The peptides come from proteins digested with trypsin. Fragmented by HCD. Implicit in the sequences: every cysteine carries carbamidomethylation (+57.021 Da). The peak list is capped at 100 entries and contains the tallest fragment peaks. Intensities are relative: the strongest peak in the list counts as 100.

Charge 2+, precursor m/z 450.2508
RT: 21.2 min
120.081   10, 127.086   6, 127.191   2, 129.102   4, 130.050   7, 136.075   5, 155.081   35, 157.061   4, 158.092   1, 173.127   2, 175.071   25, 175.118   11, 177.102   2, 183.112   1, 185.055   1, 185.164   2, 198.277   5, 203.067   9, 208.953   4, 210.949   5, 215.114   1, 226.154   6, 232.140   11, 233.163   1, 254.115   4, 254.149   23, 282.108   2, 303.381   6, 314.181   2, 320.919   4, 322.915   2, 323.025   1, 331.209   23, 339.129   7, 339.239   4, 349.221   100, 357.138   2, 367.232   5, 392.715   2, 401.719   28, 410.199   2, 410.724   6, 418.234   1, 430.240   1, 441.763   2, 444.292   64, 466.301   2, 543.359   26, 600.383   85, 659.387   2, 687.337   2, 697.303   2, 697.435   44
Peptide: DSPGVIVGR
Confidence in the match: confident
Chemical formula: C38H66N12O13 | Calculated monoisotopic mass: 898.4872 Da | Explained intensity: 79% | Bond coverage: 7 of 8 | Order not fixed by the main ion series: D1-S2
Annotated peaks: 349.221: y7^2; 600.383: y6; 444.292: y4; 697.435: y7; 155.081: int(PG); 543.359: y5; 175.071: a2; 331.209: y3; 254.149: int(PGV); 232.140: y2; 175.118: y1; 203.067: b2; 339.129: b4-18; 127.086: int(PG-28); 367.232: int(PGVI); 357.138: b4; 282.108: b3-18; 314.181: y3-17; 466.301: int(PGVIV); 215.114: y2-17; 185.055: b2-18; 158.092: y1-17